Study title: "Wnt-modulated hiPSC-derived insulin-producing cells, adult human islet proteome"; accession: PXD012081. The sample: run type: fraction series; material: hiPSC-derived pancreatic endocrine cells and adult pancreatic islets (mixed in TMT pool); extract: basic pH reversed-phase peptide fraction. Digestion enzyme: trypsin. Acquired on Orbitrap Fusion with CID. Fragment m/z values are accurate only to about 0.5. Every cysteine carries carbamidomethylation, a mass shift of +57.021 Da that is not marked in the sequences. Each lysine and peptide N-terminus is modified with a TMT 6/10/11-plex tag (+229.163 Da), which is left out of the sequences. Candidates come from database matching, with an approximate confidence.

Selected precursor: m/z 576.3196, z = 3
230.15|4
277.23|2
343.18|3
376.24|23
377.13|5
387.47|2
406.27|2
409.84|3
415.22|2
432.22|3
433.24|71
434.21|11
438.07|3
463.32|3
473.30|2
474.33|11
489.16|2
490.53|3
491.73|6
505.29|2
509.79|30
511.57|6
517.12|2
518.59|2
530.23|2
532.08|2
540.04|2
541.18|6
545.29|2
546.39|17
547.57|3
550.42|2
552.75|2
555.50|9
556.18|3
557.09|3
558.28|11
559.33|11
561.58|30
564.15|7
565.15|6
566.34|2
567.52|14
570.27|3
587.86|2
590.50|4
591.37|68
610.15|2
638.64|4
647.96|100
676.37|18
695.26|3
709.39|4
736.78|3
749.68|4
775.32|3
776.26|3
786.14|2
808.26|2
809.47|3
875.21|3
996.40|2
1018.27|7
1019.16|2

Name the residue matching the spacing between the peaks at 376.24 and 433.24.
Gap of 57.00 observed, consistent with residue mass 57.02 for glycine (G).

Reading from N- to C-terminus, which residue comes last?
Lysine [K].

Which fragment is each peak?
y1 at 376.24; y2 at 433.24; y3 at 546.39; b9^2 at 591.37; b10^2 at 647.96; y2-H2O at 415.22; y9-NH3^2 or y9-H2O^2 at 558.28; y2 iso1 at 434.21; y3 iso1 at 547.57

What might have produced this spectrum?
1. FMSSPSLSDLGK | 99%

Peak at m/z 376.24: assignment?
m/z 376.24: y1, the last residue (K), charge 1+.

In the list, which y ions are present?
y1, y2 and y3.

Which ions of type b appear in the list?
b9 and b10.